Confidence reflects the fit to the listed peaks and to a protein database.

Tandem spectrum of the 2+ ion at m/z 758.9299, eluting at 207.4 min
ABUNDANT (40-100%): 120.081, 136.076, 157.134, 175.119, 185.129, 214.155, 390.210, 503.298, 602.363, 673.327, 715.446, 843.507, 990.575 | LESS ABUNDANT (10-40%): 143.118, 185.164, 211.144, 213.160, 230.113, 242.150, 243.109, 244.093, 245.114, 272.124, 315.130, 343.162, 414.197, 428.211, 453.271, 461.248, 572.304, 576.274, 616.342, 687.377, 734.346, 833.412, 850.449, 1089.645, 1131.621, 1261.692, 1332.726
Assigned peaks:
y1 175.119
y3 390.210
y4 503.298
y5 602.363
y6 715.446
y7 843.507
y8 990.575
y9 1089.645
y11 1261.692
y12 1332.726
b2 185.129
b5 428.211
a2 157.134
internal-LV-CO 185.164
internal-LV 213.160
internal-QL-CO 214.155
internal-QL 242.150
internal-AGD 244.093
internal-GDV 272.124
internal-AAGD 315.130
internal-AGDV 343.162
Imm-F 120.081
First choice: IAAGDVFQLVISQR
ID confidence: secure, 99%
Calculated mass: 1515.8409 Da; Precursor mass error: +2.8 ppm; Backbone bonds with an ion: 10 of 13; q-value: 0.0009; Observed mass: 1515.845 Da; Termini: one end was not made by the enzyme

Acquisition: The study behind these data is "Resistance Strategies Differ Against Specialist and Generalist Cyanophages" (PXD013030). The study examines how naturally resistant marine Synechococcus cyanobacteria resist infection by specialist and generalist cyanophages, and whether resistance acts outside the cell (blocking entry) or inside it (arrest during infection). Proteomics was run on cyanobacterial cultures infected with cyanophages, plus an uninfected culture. Digestion of the proteins employed trypsin. Fragmentation by HCD; spectra measured on Q Exactive.